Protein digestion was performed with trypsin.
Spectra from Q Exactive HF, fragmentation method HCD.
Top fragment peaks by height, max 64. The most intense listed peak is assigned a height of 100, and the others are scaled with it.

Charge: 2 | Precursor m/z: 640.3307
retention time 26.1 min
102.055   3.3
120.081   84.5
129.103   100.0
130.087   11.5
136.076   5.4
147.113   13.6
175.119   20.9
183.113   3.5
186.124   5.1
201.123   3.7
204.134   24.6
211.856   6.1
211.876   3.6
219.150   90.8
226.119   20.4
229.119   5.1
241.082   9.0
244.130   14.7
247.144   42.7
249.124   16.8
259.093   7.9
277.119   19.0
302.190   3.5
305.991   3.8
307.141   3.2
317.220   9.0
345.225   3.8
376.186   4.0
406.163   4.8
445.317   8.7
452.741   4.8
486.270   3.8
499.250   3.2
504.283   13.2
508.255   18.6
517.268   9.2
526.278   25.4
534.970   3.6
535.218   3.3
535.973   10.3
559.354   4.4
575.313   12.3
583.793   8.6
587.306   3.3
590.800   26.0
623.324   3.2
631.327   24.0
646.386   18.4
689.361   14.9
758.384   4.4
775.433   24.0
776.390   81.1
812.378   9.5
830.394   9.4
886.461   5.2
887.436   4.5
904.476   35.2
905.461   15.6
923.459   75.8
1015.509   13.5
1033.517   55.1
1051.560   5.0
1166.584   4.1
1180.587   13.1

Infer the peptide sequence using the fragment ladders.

The precursor is at m/z 640.3307, its charge is 2+, and its neutral mass is 1278.647 Da.

y-ion ladder, read starting at the C-terminus, from H2O plus a proton (19.018):
y1 147.113: +128.095 = K
y2 204.134: +57.021 = G
y3 317.220: +113.086 = L/I
y4 445.317: +128.097 = K
y5 559.354: +114.037 = N
y6 646.386: +87.032 = S
y7 775.433: +129.047 = E
y8 904.476: +129.043 = E
y9 1033.517: +129.041 = E
y10 1180.587: +147.070 = F
MH+ minus the last y ion: 99.07 = V

b series | from N-terminus | start H+ (1.007):
b2 247.144: +246.137 = maybe F + V; order not shown
b3 376.186: +129.042 = E

The peptide comes out as VFEEESNKLGK, calculated mass 1278.646 Da. The steps do not tell L from I, so the letters chosen there are not shown by the ladders.

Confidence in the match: confident
Fragment matches: 129.103 y1-H2O+; 219.150 a2+; 120.081 imm(F); 1033.517 y9+; 247.144 b2+; 904.476 y8+; 590.800 y10++; 204.134 y2+; 631.327 p-H2O++; 775.433 y7+; 277.119 int(FE); 508.255 y9-H2O++; 646.386 y6+; 249.124 int(FE-CO); 147.113 y1+; 1015.509 y9-H2O+; 1180.587 y10+; 130.087 y1-NH3+; 517.268 y9++; 241.082 int(EE-H2O); 317.220 y3+; 445.317 y4+; 259.093 int(EE); 886.461 y8-H2O+; 186.124 y2-H2O+; 406.163 int(FEE); 452.741 y8++; 559.354 y5+; 376.186 b3+; 102.055 imm(E)